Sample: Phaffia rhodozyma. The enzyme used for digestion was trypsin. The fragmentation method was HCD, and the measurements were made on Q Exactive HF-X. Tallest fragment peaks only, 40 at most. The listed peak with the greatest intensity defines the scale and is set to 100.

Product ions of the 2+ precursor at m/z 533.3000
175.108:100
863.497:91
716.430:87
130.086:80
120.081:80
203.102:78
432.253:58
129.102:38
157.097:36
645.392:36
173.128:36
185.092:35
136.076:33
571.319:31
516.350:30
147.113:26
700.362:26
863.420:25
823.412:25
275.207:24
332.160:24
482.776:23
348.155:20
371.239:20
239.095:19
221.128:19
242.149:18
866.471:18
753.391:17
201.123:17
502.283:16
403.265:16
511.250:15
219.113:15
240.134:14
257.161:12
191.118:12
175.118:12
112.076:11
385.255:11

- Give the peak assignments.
  147.113 = y1 +K, 275.207 = y2 +K, 403.265 = y3 +Q, 516.350 = y4 +I, 645.392 = y5 +E, 716.430 = y6 +A, 863.497 = y7 +F, 432.253 = y7^2+, 482.776 = y8^2+ +T, 203.102 = b2 +TT, 129.102 = y1-H2O, 130.086 = y1-NH3, 385.255 = y3-H2O, 185.092 = b2-H2O, 332.160 = b3-H2O, 175.108 = a2, 191.118 = internal FA-CO, 219.113 = internal FA, 242.149 = internal IQ, 257.161 = internal QK, 348.155 = internal FAE, 120.081 = imm(F)

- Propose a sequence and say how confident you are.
  TTFAEIQKK
ID confidence: near certain

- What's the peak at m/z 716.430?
  The ion at m/z 716.430 is y6, corresponding to the last 6 residues (AEIQKK), charge 1+.

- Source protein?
  Metallopeptidase (A0A0F7SSB4), residues 276 to 284.

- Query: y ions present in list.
  y1, y2, y3, y4, y5, y6, y7 and y8.

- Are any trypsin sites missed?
  Missed after K8; count 1.